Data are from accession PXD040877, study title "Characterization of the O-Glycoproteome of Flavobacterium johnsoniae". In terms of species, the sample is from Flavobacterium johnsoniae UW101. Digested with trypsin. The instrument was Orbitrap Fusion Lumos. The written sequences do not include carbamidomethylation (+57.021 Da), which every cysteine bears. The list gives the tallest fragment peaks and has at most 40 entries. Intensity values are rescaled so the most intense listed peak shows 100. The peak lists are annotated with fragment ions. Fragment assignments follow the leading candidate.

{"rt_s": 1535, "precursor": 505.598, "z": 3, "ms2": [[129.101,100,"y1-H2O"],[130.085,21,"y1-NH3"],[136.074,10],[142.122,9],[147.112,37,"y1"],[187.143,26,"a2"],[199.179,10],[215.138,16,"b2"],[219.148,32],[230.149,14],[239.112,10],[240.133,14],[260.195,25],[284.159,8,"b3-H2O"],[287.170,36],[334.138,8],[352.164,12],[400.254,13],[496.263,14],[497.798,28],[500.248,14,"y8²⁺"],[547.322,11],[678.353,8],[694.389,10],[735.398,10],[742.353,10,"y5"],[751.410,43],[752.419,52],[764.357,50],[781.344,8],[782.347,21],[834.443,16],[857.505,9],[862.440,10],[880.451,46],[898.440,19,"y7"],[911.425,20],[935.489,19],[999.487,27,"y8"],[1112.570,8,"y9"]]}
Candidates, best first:
* LTSTITGVEM[Dioxidation]FRK [90%]
Mods: dioxidation on M10
Elemental formula: C65H111N17O22S
Matched intensity: 33%
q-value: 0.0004
Species: Flavobacterium johnsoniae
Order taken from the database: L1-T2, S3-T4, G7-V8, E9-R12